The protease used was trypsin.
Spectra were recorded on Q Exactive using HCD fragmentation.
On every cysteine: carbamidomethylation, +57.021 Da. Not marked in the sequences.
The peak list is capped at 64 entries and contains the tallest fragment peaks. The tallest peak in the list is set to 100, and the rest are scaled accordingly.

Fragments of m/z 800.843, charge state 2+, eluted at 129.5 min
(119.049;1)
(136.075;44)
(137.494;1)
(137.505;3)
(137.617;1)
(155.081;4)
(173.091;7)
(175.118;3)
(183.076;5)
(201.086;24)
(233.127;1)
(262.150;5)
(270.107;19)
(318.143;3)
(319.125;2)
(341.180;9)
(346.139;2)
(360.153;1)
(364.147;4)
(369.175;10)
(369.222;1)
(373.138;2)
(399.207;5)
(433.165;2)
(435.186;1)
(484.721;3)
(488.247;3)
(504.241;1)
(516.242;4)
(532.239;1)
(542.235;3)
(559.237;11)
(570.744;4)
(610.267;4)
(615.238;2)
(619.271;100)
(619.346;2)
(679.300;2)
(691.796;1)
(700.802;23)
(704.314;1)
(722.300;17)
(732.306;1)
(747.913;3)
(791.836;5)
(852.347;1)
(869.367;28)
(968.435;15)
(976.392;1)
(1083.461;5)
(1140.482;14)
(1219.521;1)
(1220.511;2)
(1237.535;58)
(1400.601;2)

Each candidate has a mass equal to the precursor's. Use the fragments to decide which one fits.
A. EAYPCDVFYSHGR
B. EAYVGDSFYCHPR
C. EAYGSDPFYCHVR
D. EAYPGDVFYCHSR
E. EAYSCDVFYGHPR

Answer D: EAYPGDVFYCHSR. Matched b and y ions: 9 for A, 9 for B, 7 for C, 19 for D and 7 for E.

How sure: 99%
Assigned peaks: imm Y 136.075 | internal PG 155.081 | a2 173.091 | y1 175.118 | b2-H2O 183.076 | b2 201.086 | y2 262.150 | internal PGD 270.107 | internal YPG 318.143 | b3-H2O 346.139 | b3 364.147 | internal PGDV 369.175 | y3 399.207 | y6^2 435.186 | y7^2 484.721 | internal PGDVF 516.242 | y8^2 542.235 | y4 559.237 | y9^2 570.744 | y10-H2O^2 610.267 | b6-H2O 615.238 | y10^2 619.271 | y11-H2O^2 691.796 | y11^2 700.802 | y5 722.300 | precursor-H2O^2 791.836 | y6-NH3 852.347 | y6 869.367 | y7 968.435 | y8 1083.461 | y9 1140.482 | y10-H2O 1219.521 | y10-NH3 1220.511 | y10 1237.535 | y11 1400.601